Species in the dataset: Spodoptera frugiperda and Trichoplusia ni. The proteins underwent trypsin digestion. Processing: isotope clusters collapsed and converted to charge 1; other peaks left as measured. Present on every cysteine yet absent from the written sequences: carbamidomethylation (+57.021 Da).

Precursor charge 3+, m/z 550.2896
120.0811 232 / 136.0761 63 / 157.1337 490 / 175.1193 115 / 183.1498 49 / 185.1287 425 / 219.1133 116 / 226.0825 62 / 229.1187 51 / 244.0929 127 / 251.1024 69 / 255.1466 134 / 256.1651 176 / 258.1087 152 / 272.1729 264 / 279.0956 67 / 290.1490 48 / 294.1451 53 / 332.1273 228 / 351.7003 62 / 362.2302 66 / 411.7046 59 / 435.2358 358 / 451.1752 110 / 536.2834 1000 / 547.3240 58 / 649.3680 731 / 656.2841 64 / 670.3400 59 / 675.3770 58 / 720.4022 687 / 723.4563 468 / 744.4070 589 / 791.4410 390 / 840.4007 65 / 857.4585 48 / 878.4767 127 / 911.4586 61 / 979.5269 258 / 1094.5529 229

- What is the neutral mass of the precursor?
  1647.847 Da, where the mass equals 3 times (m/z − 1.00728).

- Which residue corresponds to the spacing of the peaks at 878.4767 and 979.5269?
  Delta = 101.0502; match: threonine (T) (residue mass 101.0477).

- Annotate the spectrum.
  136.0761 is Y immonium; 157.1337 is a2; 175.1193 is y1; 185.1287 is b2; 229.1187 is int. DL; 255.1466 is y2-NH3; 256.1651 is b3; 258.1087 is int. AAD; 272.1729 is y2; 351.7003 is y6-H2O++; 435.2358 is y3; 536.2834 is y4; 649.3680 is y5; 670.3400 is b7; 720.4022 is y6; 791.4410 is y7; 840.4007 is b9-H2O; 878.4767 is y8; 911.4586 is b10-H2O; 979.5269 is y9; 1094.5529 is y10

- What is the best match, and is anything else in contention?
  #1 ALAADLDTSAALTYPR (very high, 99%)

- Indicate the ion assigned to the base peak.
  The ion y4 gives the peak at m/z 536.2834; it corresponds to the last 4 residues (TYPR), charge 1+.

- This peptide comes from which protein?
  Protein transport protein Sec24C isoform X1 (LOC113498362, A0A7E5W0N1, Trichoplusia ni), residues 1176 to 1191.